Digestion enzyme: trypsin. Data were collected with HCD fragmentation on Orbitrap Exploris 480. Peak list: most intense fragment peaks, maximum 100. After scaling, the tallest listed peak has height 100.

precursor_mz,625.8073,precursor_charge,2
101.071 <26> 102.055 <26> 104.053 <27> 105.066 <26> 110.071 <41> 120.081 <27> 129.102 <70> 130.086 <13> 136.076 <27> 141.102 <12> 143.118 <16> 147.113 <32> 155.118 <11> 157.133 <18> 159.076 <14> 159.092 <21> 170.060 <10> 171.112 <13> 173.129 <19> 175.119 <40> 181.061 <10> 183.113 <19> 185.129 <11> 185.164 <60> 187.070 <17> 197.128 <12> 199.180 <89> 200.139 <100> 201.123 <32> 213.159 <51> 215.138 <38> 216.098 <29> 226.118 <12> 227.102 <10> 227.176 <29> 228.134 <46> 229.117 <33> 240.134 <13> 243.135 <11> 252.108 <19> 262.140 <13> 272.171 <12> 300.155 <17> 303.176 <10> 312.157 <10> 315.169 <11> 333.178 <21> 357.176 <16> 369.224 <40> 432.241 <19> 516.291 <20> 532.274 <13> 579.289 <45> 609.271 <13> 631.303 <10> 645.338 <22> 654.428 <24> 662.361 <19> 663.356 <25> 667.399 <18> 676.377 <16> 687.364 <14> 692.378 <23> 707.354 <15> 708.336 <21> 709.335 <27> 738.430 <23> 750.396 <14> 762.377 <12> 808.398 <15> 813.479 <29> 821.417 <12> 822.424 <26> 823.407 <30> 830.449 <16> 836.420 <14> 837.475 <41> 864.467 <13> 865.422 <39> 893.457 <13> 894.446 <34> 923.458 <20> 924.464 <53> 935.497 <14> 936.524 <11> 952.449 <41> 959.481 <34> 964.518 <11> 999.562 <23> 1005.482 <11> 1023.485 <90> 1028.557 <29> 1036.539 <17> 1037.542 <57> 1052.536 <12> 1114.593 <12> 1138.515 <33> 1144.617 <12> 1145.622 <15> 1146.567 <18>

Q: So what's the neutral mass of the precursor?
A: The value is 1249.600 Da, the product of (m/z − 1.00728) and 2.

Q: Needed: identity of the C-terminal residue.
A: K, lysine.

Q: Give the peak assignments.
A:
m/z 147.11: y1 +K
m/z 262.14: y2 +D
m/z 333.18: y3 +A
m/z 432.24: y4 +V
m/z 676.38: y6 +ML
m/z 823.41: y7 +M(ox)
m/z 894.45: y8 +A
m/z 1023.49: y9 +E
m/z 228.13: b2 +NL
m/z 357.18: b3 +E
m/z 129.10: y1-H2O
m/z 130.09: y1-NH3
m/z 315.17: y3-H2O
m/z 830.45: y8-CH4SO
m/z 959.48: y9-CH4SO
m/z 1005.48: y9-H2O
m/z 200.14: a2
m/z 102.06: Imm-E
m/z 104.05: Imm-M

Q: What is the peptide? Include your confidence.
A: NLEAM(ox)MLVADK (85%) or NLEAMM(ox)LVADK (10%)
Too few site-determining ions to place the modification firmly.
Apparently also in the isolation window: IDASGYEFPPR/2 at m/z 626.30, with y1 175.12, b2 229.12, y2 272.17, b3 300.16, y3 369.22, y4 516.29, y5 645.34, y6 808.40, y7 865.42, y8 952.45, y10 1138.52